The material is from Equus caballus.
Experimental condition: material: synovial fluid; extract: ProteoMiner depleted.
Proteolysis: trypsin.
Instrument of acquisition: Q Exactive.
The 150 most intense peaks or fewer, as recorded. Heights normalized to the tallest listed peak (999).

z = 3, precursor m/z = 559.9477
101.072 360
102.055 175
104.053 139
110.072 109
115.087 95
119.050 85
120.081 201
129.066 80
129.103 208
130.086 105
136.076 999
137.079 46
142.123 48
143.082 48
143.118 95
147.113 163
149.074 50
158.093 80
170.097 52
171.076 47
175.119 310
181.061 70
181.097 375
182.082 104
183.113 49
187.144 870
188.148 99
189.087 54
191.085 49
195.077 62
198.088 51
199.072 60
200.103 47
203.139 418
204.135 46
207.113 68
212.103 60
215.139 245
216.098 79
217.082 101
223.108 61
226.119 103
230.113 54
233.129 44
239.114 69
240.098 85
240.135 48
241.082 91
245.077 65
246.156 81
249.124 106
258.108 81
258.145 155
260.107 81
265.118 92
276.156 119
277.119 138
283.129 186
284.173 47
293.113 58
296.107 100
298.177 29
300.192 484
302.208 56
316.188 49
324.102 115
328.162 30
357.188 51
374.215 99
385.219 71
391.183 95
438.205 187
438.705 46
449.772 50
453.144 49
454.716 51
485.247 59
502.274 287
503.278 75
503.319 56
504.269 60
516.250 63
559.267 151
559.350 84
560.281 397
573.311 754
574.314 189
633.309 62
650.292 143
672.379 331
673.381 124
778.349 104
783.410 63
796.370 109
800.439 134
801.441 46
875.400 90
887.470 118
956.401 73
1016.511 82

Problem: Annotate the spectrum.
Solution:
175.119: y1 +R
246.156: y2 +A
374.215: y3 +Q
502.274: y4 +Q
573.311: y5 +A
672.379: y6 +V
800.439: y7 +Q
887.470: y8 +S
1016.511: y9 +E
215.139: b2 +TL
316.188: b3 +T
158.093: y1-NH3
357.188: y3-NH3
485.247: y4-NH3
783.410: y7-NH3
298.177: b3-H2O
516.250: b5-H2O
187.144: a2
328.162: internal-AQQ
101.072: imm(Q)
102.055: imm(E)
104.053: imm(M)
188.148: a2 13C
503.278: y4 13C
574.314: y5 13C
673.381: y6 13C
801.441: y7 13C

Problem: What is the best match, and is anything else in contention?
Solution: TLTSMQESQVAQQAR - high

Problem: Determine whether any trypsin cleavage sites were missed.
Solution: No missed cleavages.